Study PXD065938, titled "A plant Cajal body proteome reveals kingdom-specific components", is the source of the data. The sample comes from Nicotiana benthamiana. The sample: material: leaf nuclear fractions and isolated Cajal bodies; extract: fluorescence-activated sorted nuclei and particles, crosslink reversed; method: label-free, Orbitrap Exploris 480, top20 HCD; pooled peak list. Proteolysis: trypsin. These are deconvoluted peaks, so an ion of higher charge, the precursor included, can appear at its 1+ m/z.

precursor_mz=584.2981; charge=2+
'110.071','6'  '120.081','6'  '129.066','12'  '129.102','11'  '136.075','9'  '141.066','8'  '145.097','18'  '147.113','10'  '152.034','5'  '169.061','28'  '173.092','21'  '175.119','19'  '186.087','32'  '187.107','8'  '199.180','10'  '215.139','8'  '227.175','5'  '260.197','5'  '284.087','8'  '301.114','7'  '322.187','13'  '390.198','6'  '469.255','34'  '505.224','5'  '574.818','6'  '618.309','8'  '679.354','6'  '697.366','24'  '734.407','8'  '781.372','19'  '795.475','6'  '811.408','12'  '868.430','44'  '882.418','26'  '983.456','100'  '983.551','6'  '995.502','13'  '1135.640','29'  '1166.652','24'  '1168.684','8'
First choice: TALTYLDGEGK, confident
Formula: C51H82N12O19; Precursor mass error: -0.2 ppm; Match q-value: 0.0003; Stretches of unproven order: T1-A2, G8-G10
Explained peaks:
mz,ion
882.418,y8+
173.092,b2+
781.372,y7+
145.097,a2+
995.502,y9+
129.102,y1-H2O+
147.113,y1+
136.075,Y immonium
618.309,y6+
187.107,y2-NH3+
390.198,y4+
505.224,y5+